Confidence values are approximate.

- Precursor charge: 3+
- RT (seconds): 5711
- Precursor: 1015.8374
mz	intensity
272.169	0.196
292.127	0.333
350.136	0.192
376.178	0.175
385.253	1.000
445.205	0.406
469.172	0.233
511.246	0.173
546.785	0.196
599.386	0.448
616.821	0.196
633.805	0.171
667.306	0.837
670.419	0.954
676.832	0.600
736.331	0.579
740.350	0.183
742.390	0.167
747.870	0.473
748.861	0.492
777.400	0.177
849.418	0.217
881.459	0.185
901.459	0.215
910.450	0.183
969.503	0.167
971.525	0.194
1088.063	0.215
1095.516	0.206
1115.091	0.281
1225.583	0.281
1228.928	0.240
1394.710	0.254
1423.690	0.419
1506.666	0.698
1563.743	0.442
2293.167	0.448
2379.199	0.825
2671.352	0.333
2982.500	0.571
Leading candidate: FDIYQSPLM(ox)IGAAASAYM(ox)INDAATILPR - 60%; alternatively none of these - 40%
Annotation:
272.169,y(2)+
385.253,y(3)+
469.172,internal-SAYM(ox)
599.386,y(5)+
667.306,b(5)+
670.419,y(6)+
736.331,b(6)-H2O+
1423.690,b(13)+
1563.743,b(15)-H2O+
2379.199,y(23)+

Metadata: Digestion of the proteins employed trypsin. The experiment used timsTOF Pro as its mass spectrometer.